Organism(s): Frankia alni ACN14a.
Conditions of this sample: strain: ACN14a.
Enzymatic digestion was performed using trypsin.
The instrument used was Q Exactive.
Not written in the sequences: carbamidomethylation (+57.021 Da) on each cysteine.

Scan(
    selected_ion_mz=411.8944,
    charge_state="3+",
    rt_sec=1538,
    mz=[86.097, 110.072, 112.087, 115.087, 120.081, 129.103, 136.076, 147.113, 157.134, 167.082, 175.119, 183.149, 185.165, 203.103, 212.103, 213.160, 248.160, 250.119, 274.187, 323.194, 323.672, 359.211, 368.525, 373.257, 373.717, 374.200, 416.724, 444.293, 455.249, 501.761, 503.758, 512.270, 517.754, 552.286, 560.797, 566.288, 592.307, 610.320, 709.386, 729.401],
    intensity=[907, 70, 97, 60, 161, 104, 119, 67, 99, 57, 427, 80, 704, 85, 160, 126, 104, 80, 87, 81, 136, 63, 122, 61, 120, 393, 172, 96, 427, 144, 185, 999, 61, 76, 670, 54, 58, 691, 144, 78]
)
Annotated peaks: y8 2+ at 512.270, imm(L/I) at 86.097, y9 2+ at 560.797, y1 at 175.119, y7 2+ at 455.249, y9 3+ at 374.200, y8-NH3 2+ at 503.758, internal PN at 212.103, y6 2+ at 373.717, imm(Y) at 136.076, imm(R-NH3) at 112.087, y5 2+ at 323.194, a2 at 183.149, y6-NH3 at 729.401, y9-NH3 2+ at 552.286
Putative peptide: LPNYTSNLRR, probability 99%
Mods: none
Monoisotopic mass: 1232.6626 Da
Precursor error: -1.0 ppm
Share of listed intensity explained: 57%
Cleavages seen: 6 of 9
Organism: Frankia alni
Precursor neutral mass: 1232.661 Da
Stretches of unproven order: S6-R9